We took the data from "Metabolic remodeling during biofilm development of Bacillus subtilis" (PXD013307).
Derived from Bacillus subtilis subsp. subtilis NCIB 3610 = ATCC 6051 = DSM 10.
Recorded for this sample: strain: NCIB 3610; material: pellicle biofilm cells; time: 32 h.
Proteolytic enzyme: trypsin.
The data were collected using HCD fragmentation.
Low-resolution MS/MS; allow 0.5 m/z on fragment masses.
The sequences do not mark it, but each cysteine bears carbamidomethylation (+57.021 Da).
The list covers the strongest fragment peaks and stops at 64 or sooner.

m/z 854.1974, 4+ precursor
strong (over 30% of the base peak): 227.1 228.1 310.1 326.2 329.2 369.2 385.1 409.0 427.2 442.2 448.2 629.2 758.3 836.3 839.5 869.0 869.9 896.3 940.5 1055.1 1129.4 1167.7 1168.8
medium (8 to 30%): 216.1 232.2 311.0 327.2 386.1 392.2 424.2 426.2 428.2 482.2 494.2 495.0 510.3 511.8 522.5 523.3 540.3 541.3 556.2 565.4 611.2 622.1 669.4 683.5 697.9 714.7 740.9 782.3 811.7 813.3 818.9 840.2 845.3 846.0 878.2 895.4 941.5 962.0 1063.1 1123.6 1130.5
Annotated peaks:
  232.2 y2
  369.2 y3
  482.2 y4
  629.2 y5
  758.3 y6
  895.4 y7
  448.2 y7^2
  1129.4 y9
  565.4 y9^2
  869.0 y15^2
  962.0 y17^2
  1055.1 y19^2
  1123.6 y20^2
  845.3 y23^3
  1063.1 y29^3
  329.2 b3
  556.2 b5
  669.4 b6
  782.3 b7
  1168.8 b11
  839.5 b16^2
  611.2 y5-H2O
  426.2 b4-NH3
  878.2 y24^3 or y7-NH3
  1130.5 y9 isotope
Shortlist:
- KVTNLLIVVSTHGEGEPPDNALSFHEFLHGR | confident, 99%
Monoisotopic mass: 3412.7528 Da
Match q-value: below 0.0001
Protein: Sulfite reductase [NADPH] flavoprotein alpha-component (cysJ, O32214)
Observed mass: 3412.760 Da
Order not shown by the fragments: K1-V2, N4-L5, V9-T11, G13-E14, G15-E16, P17-L22, S23-F24, G30-R31